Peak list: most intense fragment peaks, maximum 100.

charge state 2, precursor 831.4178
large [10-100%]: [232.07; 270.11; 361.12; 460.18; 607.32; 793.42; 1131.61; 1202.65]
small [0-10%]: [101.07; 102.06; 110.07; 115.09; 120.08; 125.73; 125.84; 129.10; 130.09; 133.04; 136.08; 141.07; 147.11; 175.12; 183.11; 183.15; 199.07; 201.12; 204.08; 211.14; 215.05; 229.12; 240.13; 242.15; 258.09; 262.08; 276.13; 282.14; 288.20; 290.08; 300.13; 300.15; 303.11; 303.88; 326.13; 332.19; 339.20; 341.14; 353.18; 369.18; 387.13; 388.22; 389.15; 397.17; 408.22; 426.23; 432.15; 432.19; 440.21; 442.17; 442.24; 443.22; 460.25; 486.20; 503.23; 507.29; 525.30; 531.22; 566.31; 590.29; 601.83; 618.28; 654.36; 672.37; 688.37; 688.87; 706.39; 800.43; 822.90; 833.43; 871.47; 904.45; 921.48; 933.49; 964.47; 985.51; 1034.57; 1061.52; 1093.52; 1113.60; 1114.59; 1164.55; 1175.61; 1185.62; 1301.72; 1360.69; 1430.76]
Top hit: AC[Carbamidomethyl]EVAPLQSVFQGQK
Estimated confidence: 0.99
Formula: C72H116N20O23S | Precursor mass error: -2.0 ppm | Matched intensity: 74% | Bond coverage: 12 of 14 | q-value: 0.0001 | Neutral mass: 1660.821 Da | Order not fixed by the main ion series: A1-C2, G13-Q14
Matched peaks: y(1) = 147.11; y(3) = 332.19; y(4) = 460.25; y(5) = 607.32; y(6) = 706.39; y(7) = 793.42; y(8) = 921.48; y(9) = 1034.57; y(10) = 1131.61; y(10)++ = 566.31; y(11) = 1202.65; y(11)++ = 601.83; y(12) = 1301.72; y(13) = 1430.76; b(2) = 232.07; b(3) = 361.12; b(4) = 460.18; b(5) = 531.22; y(1)-H2O = 129.10; y(1)-NH3 = 130.09; y(4)-H2O = 442.24; y(4)-NH3 = 443.22; y(5)-NH3 = 590.29; y(8)-NH3 = 904.45; y(10)-H2O = 1113.60; y(10)-NH3 = 1114.59; y(11)-NH3 = 1185.62; b(4)-H2O = 442.17; a(2) = 204.08; a(4) = 432.19; a(5) = 503.23; precursor-NH3++ = 822.90; internal-PL-CO = 183.15; internal-EV-CO = 201.12; internal-PL = 211.14; internal-EV = 229.12; internal-LQ = 242.15; internal-C[Carbamidomethyl]E-CO = 262.08; internal-FQ = 276.13; internal-EVA-H2O = 282.14; internal-C[Carbamidomethyl]E = 290.08; internal-EVA = 300.15; internal-PLQ = 339.20; internal-C[Carbamidomethyl]EV = 389.15; internal-PLQS = 426.23; internal-PLQSV = 525.30; internal-PLQSVF = 672.37; imm(Q) = 101.07; imm(E) = 102.06; imm(F) = 120.08; imm(C(cam)) = 133.04

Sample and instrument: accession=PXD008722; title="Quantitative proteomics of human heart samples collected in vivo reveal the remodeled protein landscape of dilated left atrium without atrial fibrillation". The sample originates from Homo sapiens. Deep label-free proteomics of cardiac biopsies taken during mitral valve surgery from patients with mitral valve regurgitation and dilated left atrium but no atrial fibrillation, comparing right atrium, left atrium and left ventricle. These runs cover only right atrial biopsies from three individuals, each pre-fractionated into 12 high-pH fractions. enzyme=trypsin. Measured on Q Exactive (HCD).